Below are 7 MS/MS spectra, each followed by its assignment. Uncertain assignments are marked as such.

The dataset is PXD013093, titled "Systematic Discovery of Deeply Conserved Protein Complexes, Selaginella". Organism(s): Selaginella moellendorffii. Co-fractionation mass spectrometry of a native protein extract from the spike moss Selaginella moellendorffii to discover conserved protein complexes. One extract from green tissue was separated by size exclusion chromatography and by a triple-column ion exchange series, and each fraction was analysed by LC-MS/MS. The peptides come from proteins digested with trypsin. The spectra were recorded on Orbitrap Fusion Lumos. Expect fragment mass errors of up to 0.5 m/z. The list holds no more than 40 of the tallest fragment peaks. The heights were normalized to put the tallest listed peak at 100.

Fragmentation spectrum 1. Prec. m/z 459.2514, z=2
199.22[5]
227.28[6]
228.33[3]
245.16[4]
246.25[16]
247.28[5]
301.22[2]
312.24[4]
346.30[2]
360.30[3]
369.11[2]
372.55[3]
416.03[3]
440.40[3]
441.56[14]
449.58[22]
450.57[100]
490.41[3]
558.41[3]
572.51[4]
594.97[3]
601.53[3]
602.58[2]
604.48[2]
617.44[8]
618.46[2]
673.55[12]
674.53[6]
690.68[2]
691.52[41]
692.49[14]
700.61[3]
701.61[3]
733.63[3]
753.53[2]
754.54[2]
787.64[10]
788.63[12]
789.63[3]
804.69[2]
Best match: unassigned
Measured neutral mass: 916.488 Da

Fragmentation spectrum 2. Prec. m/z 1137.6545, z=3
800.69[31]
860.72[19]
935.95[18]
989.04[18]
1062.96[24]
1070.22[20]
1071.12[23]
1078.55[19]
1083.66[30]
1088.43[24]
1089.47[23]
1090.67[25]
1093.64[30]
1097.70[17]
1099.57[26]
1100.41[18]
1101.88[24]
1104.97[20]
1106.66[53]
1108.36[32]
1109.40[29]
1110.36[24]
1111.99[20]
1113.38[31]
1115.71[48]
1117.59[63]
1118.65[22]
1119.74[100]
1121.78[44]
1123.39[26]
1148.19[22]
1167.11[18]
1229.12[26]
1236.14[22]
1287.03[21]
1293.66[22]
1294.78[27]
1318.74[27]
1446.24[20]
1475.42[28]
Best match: unknown
Measured neutral mass: 3409.942 Da

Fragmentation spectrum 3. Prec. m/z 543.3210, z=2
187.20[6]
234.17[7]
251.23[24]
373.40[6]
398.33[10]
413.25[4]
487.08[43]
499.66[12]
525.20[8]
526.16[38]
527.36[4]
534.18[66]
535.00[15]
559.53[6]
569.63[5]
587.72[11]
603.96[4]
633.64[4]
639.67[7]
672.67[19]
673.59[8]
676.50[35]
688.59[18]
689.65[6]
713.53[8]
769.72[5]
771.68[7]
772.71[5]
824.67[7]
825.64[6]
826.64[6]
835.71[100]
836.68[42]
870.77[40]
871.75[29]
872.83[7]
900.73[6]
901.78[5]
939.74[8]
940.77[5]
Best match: LHFSIDLLK
Confidence: fairly confident
Modifications: none | Theoretical neutral mass: 1084.6281 Da | Mass error: -0.6 ppm | Organism: Selaginella moellendorffii | Measured neutral mass: 1084.627 Da
Peaks accounted for:
187.20[6] [unknown]
234.17[7] [unknown]
251.23[24] [b2]
373.40[6] [y3]
398.33[10] [b3]
413.25[4] [unknown]
487.08[43] [y8^2]
499.66[12] [unknown]
525.20[8] [unknown]
526.16[38] [unknown]
527.36[4] [unknown]
534.18[66] [precursor-H2O^2]
535.00[15] [unknown]
559.53[6] [unknown]
569.63[5] [unknown]
587.72[11] [unknown]
603.96[4] [unknown]
633.64[4] [unknown]
639.67[7] [unknown]
672.67[19] [unknown]
673.59[8] [unknown]
676.50[35] [unknown]
688.59[18] [y6]
689.65[6] [y6 iso1]
713.53[8] [b6]
769.72[5] [unknown]
771.68[7] [unknown]
772.71[5] [unknown]
824.67[7] [unknown]
825.64[6] [unknown]
826.64[6] [b7]
835.71[100] [y7]
836.68[42] [y7 iso1]
870.77[40] [unknown]
871.75[29] [unknown]
872.83[7] [unknown]
900.73[6] [unknown]
901.78[5] [unknown]
939.74[8] [b8]
940.77[5] [b8 iso1]

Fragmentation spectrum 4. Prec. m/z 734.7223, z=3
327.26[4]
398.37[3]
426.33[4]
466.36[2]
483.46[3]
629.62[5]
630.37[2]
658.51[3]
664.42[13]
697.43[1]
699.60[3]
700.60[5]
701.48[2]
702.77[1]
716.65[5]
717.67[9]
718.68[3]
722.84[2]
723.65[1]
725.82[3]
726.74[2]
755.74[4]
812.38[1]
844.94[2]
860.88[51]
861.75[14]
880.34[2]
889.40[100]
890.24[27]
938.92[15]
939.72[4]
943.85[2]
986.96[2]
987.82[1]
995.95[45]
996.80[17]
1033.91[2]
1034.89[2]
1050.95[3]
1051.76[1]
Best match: LVNVGPLPVGQGSNLEDHTQK
Confidence: fairly confident
Modifications: none | Theoretical neutral mass: 2201.1440 Da | Mass error: +0.5 ppm | Organism: Selaginella moellendorffii | Measured neutral mass: 2201.145 Da
Peaks accounted for:
327.26[4] [b3]
398.37[3] [a4]
426.33[4] [b4]
466.36[2] [b5-NH3]
483.46[3] [b5]
629.62[5] [unknown]
630.37[2] [unknown]
658.51[3] [unknown]
664.42[13] [y19^3]
697.43[1] [unknown]
699.60[3] [unknown]
700.60[5] [unknown]
701.48[2] [unknown]
702.77[1] [unknown]
716.65[5] [unknown]
717.67[9] [unknown]
718.68[3] [unknown]
722.84[2] [unknown]
723.65[1] [unknown]
725.82[3] [unknown]
726.74[2] [unknown]
755.74[4] [y14^2]
812.38[1] [unknown]
844.94[2] [unknown]
860.88[51] [y16^2]
861.75[14] [unknown]
880.34[2] [unknown]
889.40[100] [y17^2 or b9]
890.24[27] [unknown]
938.92[15] [y18^2]
939.72[4] [unknown]
943.85[2] [unknown]
986.96[2] [unknown]
987.82[1] [unknown]
995.95[45] [y19^2]
996.80[17] [unknown]
1033.91[2] [unknown]
1034.89[2] [unknown]
1050.95[3] [unknown]
1051.76[1] [unknown]

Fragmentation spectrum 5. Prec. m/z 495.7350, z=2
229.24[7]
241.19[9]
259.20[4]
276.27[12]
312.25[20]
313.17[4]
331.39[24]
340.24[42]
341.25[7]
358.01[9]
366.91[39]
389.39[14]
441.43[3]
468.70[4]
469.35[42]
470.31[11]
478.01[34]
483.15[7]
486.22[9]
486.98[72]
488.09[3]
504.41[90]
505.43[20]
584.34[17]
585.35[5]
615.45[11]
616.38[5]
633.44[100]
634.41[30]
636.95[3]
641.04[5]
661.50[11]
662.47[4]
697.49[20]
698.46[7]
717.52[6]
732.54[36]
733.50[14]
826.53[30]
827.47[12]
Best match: EEVEDLEK
Confidence: fairly confident
Modifications: none | Theoretical neutral mass: 989.4553 Da | Mass error: +0.1 ppm | Measured neutral mass: 989.455 Da
Peaks accounted for:
229.24[7] [unknown]
241.19[9] [b2-H2O]
259.20[4] [unknown]
276.27[12] [y2]
312.25[20] [unknown]
313.17[4] [unknown]
331.39[24] [unknown]
340.24[42] [b3-H2O]
341.25[7] [unknown]
358.01[9] [y6-H2O^2]
366.91[39] [y6^2]
389.39[14] [y3]
441.43[3] [unknown]
468.70[4] [unknown]
469.35[42] [b4-H2O]
470.31[11] [b4-H2O iso1]
478.01[34] [unknown]
483.15[7] [unknown]
486.22[9] [unknown]
486.98[72] [precursor-H2O^2]
488.09[3] [unknown]
504.41[90] [y4]
505.43[20] [y4 iso1]
584.34[17] [b5-H2O]
585.35[5] [unknown]
615.45[11] [y5-H2O]
616.38[5] [unknown]
633.44[100] [y5]
634.41[30] [y5 iso1]
636.95[3] [unknown]
641.04[5] [unknown]
661.50[11] [unknown]
662.47[4] [unknown]
697.49[20] [b6-H2O]
698.46[7] [b6-H2O iso1]
717.52[6] [unknown]
732.54[36] [y6]
733.50[14] [y6 iso1]
826.53[30] [b7-H2O]
827.47[12] [b7-H2O iso1]

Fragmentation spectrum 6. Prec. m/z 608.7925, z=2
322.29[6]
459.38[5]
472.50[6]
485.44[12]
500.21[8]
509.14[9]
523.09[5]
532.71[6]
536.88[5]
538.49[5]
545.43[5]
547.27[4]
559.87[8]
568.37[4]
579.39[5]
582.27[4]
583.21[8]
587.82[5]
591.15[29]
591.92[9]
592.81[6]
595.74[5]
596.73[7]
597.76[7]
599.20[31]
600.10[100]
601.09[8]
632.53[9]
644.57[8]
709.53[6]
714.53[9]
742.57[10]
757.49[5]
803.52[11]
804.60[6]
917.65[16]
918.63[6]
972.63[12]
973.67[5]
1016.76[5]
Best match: EAVNGNFYFR
Confidence: leaning
Measured neutral mass: 1215.570 Da
Peaks accounted for:
322.29[6] [y2]
459.38[5] [y7^2]
472.50[6] [unknown]
485.44[12] [y3]
500.21[8] [unknown]
509.14[9] [y8^2]
523.09[5] [unknown]
532.71[6] [unknown]
536.88[5] [unknown]
538.49[5] [unknown]
545.43[5] [unknown]
547.27[4] [unknown]
559.87[8] [unknown]
568.37[4] [b6-NH3]
579.39[5] [unknown]
582.27[4] [unknown]
583.21[8] [unknown]
587.82[5] [unknown]
591.15[29] [unknown]
591.92[9] [unknown]
592.81[6] [unknown]
595.74[5] [unknown]
596.73[7] [unknown]
597.76[7] [unknown]
599.20[31] [unknown]
600.10[100] [precursor-H2O^2]
601.09[8] [unknown]
632.53[9] [y4]
644.57[8] [unknown]
709.53[6] [unknown]
714.53[9] [b7-H2O]
742.57[10] [unknown]
757.49[5] [unknown]
803.52[11] [y6]
804.60[6] [y6 iso1]
917.65[16] [y7]
918.63[6] [y7 iso1]
972.63[12] [unknown]
973.67[5] [unknown]
1016.76[5] [y8]

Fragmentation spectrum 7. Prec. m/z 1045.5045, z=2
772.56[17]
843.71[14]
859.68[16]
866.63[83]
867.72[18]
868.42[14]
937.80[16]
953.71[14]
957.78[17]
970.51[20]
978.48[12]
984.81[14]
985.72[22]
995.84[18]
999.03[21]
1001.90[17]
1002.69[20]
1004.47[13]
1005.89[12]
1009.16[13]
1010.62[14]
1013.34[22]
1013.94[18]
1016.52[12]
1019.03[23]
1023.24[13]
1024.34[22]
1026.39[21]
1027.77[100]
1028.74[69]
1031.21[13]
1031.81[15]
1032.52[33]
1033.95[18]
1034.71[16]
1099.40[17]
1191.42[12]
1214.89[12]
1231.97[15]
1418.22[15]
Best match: SSTEAVVANEATASAAGEATPR
Confidence: tentative
Measured neutral mass: 2088.994 Da
Peaks accounted for:
772.56[17] [y8]
843.71[14] [y18^2]
859.68[16] [y9 or b9]
866.63[83] [unknown]
867.72[18] [unknown]
868.42[14] [unknown]
937.80[16] [unknown]
953.71[14] [unknown]
957.78[17] [unknown]
970.51[20] [b10-H2O]
978.48[12] [unknown]
984.81[14] [unknown]
985.72[22] [unknown]
995.84[18] [unknown]
999.03[21] [unknown]
1001.90[17] [unknown]
1002.69[20] [unknown]
1004.47[13] [unknown]
1005.89[12] [unknown]
1009.16[13] [unknown]
1010.62[14] [unknown]
1013.34[22] [unknown]
1013.94[18] [unknown]
1016.52[12] [unknown]
1019.03[23] [unknown]
1023.24[13] [unknown]
1024.34[22] [unknown]
1026.39[21] [unknown]
1027.77[100] [unknown]
1028.74[69] [unknown]
1031.21[13] [unknown]
1031.81[15] [y11]
1032.52[33] [unknown]
1033.95[18] [unknown]
1034.71[16] [unknown]
1099.40[17] [unknown]
1191.42[12] [unknown]
1214.89[12] [unknown]
1231.97[15] [y13 or b13]
1418.22[15] [unknown]